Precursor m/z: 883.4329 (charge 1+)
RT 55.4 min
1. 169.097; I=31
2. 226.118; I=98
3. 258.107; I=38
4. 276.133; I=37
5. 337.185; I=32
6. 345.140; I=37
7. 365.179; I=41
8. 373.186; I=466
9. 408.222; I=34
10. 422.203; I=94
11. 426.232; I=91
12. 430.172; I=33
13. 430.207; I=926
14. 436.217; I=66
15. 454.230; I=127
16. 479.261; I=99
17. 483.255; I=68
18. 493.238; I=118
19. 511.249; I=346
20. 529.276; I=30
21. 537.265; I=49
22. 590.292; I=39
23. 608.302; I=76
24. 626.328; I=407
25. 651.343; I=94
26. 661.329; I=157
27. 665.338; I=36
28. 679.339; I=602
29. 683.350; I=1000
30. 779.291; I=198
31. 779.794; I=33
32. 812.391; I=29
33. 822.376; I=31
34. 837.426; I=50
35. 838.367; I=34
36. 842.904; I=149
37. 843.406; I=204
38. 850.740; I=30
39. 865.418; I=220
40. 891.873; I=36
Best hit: AEGPVGPAW
Estimated probability: 99%
Also possible: none close
Modifications: none; Molecular formula: C41H58N10O12; Calculated mass: 882.4236 Da; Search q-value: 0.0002; Source protein: ATP-binding cassette sub-family B member 6 (ABCB6, Q9NP58); Protein positions: 10-18; Protein's organism: Homo sapiens; Observed mass: 882.426 Da; Residues the ladder does not order: none
Marked peaks:
y7: 683.350
y4: 430.207
b8: 679.339
y3: 373.186
y6: 626.328
b6: 511.249
precursor-H2O: 865.418
b8-H2O: 661.329
b5: 454.230
b6-H2O: 493.238
int(GPA): 226.118
a8: 651.343
a5: 426.232
b7: 608.302
a6: 483.255
b5-H2O: 436.217
b7-H2O: 590.292
b3: 258.107
y2: 276.133
int(PA): 169.097
y5: 529.276
y8: 812.391

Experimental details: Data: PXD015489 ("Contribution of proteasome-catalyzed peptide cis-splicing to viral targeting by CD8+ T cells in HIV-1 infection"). Species: Homo sapiens. Conditions of this sample: strain: C8166; material: T cell line cells; treatment: HIV-1 IIIB infection; extract: HLA class I-bound peptides (W6/32 immunoprecipitation). Enzyme field: none; sample not digested. Acquisition instrument: Orbitrap Fusion Lumos.